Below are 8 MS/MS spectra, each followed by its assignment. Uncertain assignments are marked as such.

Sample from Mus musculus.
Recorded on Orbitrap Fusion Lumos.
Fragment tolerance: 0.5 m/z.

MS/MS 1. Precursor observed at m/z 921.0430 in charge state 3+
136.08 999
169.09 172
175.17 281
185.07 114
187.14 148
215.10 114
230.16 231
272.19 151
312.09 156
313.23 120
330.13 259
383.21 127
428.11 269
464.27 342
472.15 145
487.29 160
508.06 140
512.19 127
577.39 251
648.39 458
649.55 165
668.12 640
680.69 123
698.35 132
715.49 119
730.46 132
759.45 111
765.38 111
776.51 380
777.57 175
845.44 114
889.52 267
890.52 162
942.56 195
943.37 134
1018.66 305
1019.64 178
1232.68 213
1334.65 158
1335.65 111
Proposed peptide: unassigned
Precursor neutral mass: 2760.107 Da

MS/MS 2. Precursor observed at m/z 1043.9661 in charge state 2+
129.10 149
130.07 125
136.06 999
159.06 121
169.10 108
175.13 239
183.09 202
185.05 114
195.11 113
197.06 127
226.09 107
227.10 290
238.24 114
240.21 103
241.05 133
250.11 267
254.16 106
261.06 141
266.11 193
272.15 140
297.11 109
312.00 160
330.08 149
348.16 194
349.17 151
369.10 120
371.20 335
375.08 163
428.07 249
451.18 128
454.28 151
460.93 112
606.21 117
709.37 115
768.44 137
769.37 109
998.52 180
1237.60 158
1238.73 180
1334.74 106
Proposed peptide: no peptide assigned
Precursor neutral mass: 2085.918 Da

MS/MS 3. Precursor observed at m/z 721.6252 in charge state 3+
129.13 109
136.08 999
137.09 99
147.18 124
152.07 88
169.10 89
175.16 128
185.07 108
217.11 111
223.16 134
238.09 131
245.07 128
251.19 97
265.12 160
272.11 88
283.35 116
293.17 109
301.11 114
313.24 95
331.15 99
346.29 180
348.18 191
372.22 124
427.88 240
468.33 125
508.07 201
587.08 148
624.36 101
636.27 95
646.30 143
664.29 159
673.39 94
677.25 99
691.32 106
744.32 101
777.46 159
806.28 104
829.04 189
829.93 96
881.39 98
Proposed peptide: unidentified
Precursor neutral mass: 2161.854 Da

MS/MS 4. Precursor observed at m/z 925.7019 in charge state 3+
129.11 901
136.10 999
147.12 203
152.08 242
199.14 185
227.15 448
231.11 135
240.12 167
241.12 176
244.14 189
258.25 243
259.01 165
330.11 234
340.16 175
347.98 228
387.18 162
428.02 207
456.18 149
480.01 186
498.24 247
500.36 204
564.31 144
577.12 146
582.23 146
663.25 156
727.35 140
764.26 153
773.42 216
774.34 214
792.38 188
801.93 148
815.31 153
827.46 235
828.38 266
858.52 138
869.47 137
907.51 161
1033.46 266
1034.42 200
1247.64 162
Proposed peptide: unassigned
Precursor neutral mass: 2774.084 Da

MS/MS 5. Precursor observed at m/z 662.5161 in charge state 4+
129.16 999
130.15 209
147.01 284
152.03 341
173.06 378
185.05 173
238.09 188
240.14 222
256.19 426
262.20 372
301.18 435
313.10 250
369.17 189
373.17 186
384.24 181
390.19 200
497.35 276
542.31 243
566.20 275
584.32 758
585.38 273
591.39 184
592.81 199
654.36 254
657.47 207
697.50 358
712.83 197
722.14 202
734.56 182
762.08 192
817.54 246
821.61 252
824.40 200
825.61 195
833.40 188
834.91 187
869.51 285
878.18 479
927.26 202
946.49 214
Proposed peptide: AEKPSALNS[+79.9663]EEETHEQS[+79.9663]TEQDK
Confidence: 0.60
Next best: AEKPSALNS[+79.9663]EEETHEQST[+79.9663]EQDK - 0.30
The peaks do not settle the modification site.
Precursor neutral mass: 2646.035 Da
Assigned peaks for the first candidate:
y1-H2O+: 129.16
b6+: 584.32
a3+: 301.18
a2+: 173.06
y2+: 262.20
b7+: 697.50
y1+: 147.01
b6+ isotope: 585.38
y7-H3PO4+: 817.54
y9-H3PO4++: 542.31
y8-H3PO4+: 946.49
y11-H3PO4++: 657.47
y12-H3PO4++: 722.14
y3+: 390.19
y10-H3PO4++: 592.81
y3-NH3+: 373.17
y9++: 591.39

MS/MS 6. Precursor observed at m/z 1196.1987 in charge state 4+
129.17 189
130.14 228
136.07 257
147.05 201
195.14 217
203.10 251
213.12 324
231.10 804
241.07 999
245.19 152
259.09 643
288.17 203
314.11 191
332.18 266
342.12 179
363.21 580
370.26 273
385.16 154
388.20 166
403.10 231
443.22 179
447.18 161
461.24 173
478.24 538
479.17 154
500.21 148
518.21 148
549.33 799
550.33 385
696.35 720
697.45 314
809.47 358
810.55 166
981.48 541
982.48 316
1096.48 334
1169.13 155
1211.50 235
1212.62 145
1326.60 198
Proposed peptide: unidentified
Precursor neutral mass: 4780.766 Da

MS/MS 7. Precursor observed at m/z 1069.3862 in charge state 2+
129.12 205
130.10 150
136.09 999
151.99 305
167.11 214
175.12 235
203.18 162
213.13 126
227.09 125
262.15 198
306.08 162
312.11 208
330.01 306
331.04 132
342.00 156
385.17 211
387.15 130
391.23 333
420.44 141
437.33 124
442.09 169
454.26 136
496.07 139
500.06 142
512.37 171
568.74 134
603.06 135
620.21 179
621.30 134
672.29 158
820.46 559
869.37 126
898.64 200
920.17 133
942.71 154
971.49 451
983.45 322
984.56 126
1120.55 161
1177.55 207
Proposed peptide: DSDS[+79.9663]MEDTGHYSINDESR
Confidence: 0.65
Next best: DS[+79.9663]DSMEDTGHYSINDESR - 0.15; DSDSMEDT[+79.9663]GHYSINDESR - 0.15
The peaks do not settle the modification site.
Precursor neutral mass: 2136.758 Da
Assigned peaks for the first candidate:
imm Y: 136.09
y7+: 820.46
y3+: 391.23
y8+: 983.45
y1+ or a2+: 175.12
y10+: 1177.55
y2+: 262.15
y5+: 620.21
b2+: 203.18
y9+: 1120.55
b4-H3PO4+: 387.15
y8+ isotope: 984.56

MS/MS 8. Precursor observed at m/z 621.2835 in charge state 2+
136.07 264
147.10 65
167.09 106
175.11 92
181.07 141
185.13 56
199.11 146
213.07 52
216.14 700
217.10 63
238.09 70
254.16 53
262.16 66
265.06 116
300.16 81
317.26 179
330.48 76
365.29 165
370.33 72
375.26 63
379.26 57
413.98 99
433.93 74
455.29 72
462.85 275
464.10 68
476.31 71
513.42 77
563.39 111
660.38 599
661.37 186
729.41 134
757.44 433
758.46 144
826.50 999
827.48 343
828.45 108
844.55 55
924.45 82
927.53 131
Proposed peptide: unassigned
Precursor neutral mass: 1240.552 Da